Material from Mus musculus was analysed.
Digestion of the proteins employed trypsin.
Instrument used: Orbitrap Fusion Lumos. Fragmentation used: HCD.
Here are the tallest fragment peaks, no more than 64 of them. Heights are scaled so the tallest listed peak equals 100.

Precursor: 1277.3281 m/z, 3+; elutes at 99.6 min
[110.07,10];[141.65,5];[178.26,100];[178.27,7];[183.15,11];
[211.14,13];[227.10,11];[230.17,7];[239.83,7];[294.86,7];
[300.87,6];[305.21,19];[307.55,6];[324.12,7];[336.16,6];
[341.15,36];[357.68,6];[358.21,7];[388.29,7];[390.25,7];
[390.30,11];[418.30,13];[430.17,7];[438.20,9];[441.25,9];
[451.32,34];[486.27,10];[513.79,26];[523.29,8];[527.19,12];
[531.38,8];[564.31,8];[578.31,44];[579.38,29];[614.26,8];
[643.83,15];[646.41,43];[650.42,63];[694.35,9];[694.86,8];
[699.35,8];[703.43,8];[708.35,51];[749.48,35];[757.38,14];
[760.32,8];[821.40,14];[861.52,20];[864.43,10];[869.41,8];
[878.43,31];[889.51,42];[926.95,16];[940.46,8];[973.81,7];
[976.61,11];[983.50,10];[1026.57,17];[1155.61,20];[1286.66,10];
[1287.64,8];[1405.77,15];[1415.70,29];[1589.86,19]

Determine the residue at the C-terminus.
That is lysine (K).

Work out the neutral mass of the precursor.
3828.962 Da, which is the difference m/z − 1.00728 multiplied by 3.

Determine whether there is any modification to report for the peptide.
Reportable modification: yes; a TMTpro tag on the N-terminus and a TMTpro tag on K28.

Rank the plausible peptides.
(+304.21)-ILDGWHEMEPENPLFQPSPSMNNLVAQK(+304.21) (confident)

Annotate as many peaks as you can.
[(110.07, "H immonium"), (183.15, "int PL-CO"), (211.14, "int PL"), (227.10, "int EP"), (305.21, "intact tag"), (341.15, "int PEN"), (358.21, "int PLF"), (390.30, "a1"), (418.30, "b1"), (430.17, "int PSMN"), (438.20, "int PENP"), (441.25, "int NNLV"), (451.32, "y1"), (486.27, "int PLFQ"), (513.79, "b6²⁺"), (527.19, "int HEME"), (531.38, "b2"), (578.31, "b7²⁺"), (579.38, "y2"), (614.26, "int PSPSMN"), (643.83, "b8²⁺"), (646.41, "b3"), (650.42, "y3"), (699.35, "b9-H2O²⁺"), (703.43, "b4"), (708.35, "b9²⁺"), (749.48, "y4"), (821.40, "b11²⁺"), (861.52, "a5"), (869.41, "b12-H2O²⁺"), (878.43, "b12²⁺"), (889.51, "b5"), (926.95, "b13²⁺"), (976.61, "y6"), (983.50, "b14²⁺"), (1026.57, "b6"), (1155.61, "b7"), (1286.66, "b8"), (1405.77, "y10"), (1415.70, "b9"), (1589.86, "y12")]

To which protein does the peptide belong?
Hydroxyacyl-coenzyme A dehydrogenase, mitochondrial (Hadh, Q61425), residues 273 to 300.

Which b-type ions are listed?
b1, b2, b3, b4, b5, b6, b7, b8, b9, b11, b12, b13 and b14.

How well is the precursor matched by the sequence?
Theoretical m/z = 1277.3228, thus error = +4.2 ppm.

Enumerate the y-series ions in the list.
y1, y2, y3, y4, y6, y10 and y12.